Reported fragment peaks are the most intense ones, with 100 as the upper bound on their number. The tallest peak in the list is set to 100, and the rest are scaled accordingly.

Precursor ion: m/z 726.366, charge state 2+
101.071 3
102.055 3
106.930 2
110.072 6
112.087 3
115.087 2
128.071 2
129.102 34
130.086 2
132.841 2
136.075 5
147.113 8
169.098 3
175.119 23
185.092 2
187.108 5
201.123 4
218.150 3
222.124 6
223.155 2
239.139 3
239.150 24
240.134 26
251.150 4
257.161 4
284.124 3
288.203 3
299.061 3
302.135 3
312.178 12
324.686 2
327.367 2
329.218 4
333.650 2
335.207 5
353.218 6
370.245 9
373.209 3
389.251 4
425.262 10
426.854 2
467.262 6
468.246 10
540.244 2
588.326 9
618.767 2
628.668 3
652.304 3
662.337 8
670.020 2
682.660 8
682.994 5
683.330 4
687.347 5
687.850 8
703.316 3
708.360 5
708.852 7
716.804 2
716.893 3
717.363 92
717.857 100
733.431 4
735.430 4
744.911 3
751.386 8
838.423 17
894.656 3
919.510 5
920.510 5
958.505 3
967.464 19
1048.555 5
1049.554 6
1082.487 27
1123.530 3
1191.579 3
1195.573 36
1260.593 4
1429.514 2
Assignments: precursor-NH3²⁺ = 717.86; precursor-H2O²⁺ = 717.36; y9 = 1195.57; y8 = 1082.49; b2-NH3 = 240.13; b2-H2O = 239.15; y1 = 175.12; y7 = 967.46; y6 = 838.42; y2 = 312.18; b4-NH3 = 468.25; y3 = 425.26; b3 = 370.25; y4 = 588.33; y10²⁺ = 662.34; y5 = 751.39; b3-NH3 = 353.22; b4-H2O = 467.26; immonium H = 110.07; immonium Y = 136.08; b2 = 257.16; b6-H2O = 683.33; b10-NH3 = 1260.59; internal LH = 251.15; immonium R-NH3 = 112.09; immonium E = 102.06; a1 = 101.07; b9-NH3 = 1123.53; internal LH-CO = 223.16
Proposed sequence: QKLDESYYLHR, 99%
Mods: none
Elemental formula: C65H98N18O20
Share of listed intensity explained: 69%
Cleavages seen: 10 of 10

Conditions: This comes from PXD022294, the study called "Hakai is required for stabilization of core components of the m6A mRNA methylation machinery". Taxonomy: Drosophila melanogaster. The peptides result from digestion with trypsin. Tandem mass spectra were obtained on Q Exactive Plus by means of HCD fragmentation.